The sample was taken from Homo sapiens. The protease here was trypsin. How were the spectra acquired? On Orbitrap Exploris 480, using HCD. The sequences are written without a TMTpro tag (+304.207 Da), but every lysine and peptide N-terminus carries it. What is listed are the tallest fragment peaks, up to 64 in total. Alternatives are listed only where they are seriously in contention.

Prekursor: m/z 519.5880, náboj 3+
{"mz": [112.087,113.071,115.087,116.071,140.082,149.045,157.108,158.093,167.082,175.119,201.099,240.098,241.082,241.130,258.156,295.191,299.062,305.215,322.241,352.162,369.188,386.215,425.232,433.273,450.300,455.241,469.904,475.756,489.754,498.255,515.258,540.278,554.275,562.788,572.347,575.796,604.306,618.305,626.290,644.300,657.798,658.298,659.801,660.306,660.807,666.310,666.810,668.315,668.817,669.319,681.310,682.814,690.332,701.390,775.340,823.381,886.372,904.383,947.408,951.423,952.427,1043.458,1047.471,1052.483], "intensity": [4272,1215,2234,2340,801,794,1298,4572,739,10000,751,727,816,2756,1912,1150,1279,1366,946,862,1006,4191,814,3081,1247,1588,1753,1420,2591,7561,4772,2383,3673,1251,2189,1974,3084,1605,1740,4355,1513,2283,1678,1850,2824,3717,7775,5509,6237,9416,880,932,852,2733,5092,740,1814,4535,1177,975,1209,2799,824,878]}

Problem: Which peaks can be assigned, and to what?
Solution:
175.119  y1 +R
433.273  b1 +Q
295.191  b2²⁺ +R
425.232  b4²⁺ +EM
489.754  b5²⁺ +E
554.275  b6²⁺ +E
618.305  b7²⁺ +Q
157.108  y1-H2O
158.093  y1-NH3
258.156  y2-CH4SO
386.215  y3-CH4SO
515.258  y4-CH4SO
644.300  y5-CH4SO
775.340  y6-CH4SO
904.383  y7-CH4SO
572.347  b2-NH3
701.390  b3-NH3
682.814  b8-H2O²⁺
498.255  precursor-CH4SO³⁺
112.087  R-NH3 immonium
305.215  tag ion

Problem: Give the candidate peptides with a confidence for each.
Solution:
  QREMEEQM(ox)R (near certain)

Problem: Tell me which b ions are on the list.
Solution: b1, b2, b4, b5, b6 and b7.